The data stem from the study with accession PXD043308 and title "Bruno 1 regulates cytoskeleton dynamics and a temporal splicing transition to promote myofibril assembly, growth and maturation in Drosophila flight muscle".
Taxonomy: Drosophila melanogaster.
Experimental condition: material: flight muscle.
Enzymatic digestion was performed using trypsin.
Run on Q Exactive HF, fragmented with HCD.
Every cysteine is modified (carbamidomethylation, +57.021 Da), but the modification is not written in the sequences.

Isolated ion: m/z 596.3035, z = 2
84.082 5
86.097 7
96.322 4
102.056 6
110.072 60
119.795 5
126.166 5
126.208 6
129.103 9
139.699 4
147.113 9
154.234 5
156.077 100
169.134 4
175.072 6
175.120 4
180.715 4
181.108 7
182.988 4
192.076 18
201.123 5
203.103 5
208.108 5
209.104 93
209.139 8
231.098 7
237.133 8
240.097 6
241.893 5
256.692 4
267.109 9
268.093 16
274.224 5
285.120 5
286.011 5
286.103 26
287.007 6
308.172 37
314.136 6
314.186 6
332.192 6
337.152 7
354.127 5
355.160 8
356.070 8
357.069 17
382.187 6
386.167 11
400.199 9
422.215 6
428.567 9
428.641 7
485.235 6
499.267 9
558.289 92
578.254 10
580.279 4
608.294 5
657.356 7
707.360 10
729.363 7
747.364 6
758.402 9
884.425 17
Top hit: AHVHYVVTEH (0.90)
Calculated monoisotopic mass: 1190.5833 Da | Bonds covered: 8 of 9 | From protein: GM14349p (anon-WO0153538.36, Q9VAC1) | Taxon: Drosophila melanogaster | Cleavage: one end was not made by the enzyme | Order taken from the database: A1-H2
Explained peaks:
  102.056 imm. E
  110.072 imm. H
  156.077 y1
  181.108 a2
  201.123 internal VT
  203.103 internal TE-CO
  209.104 b2
  209.139 internal HV-CO
  231.098 internal TE
  237.133 internal HV
  267.109 y2-H2O
  285.120 y2
  308.172 b3
  386.167 y3
  400.199 internal VHY
  485.235 y4
  499.267 internal VHYV
  608.294 b5
  707.360 b6
  729.363 y6-H2O
  747.364 y6
  884.425 y7